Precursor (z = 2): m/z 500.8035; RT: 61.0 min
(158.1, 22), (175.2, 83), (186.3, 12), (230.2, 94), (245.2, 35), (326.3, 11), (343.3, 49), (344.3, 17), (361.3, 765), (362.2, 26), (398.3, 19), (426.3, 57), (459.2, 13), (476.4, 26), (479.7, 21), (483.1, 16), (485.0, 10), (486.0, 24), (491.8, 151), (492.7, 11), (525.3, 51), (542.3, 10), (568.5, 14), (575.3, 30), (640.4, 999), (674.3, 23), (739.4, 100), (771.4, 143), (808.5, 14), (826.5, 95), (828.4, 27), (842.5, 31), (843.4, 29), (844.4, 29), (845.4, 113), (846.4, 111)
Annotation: [(175.2, "y1 +R"), (361.3, "y3 +VS"), (476.4, "y4 +D"), (575.3, "y5 +V"), (674.3, "y6 +V"), (426.3, "b2 +[+229.1629]-PV"), (525.3, "b3 +V"), (640.4, "b4 +D"), (739.4, "b5 +V"), (826.5, "b6 +S"), (158.1, "y1-NH3"), (245.2, "y2-NH3"), (343.3, "y3-H2O"), (808.5, "b6-H2O"), (491.8, "precursor-H2O^2"), (362.2, "y3 M+1")]
Putative IDs: {"[+229.1629]-PVVDVSR": 0.99}
Elemental formula: C41[13C]4H78N11[15N]O13 | Monoisotopic mass: 999.5916 Da | Explained intensity: 77% | Cleavages seen: 6 of 6 | Taxon: Paratrimastix pyriformis | Precursor neutral mass: 999.592 Da

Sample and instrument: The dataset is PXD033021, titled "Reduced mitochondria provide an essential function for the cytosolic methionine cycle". The sample derives from Paratrimastix pyriformis. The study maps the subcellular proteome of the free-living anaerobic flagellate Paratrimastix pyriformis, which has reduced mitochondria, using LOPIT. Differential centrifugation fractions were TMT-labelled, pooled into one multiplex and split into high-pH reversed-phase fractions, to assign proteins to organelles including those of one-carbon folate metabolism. Sample details: material: cells; tmt channels: differential centrifugation subcellular fractions (LOPIT). The sample was digested using trypsin. Fragmentation by CID; spectra measured on Orbitrap Fusion. Fragment tolerance: 0.5 m/z.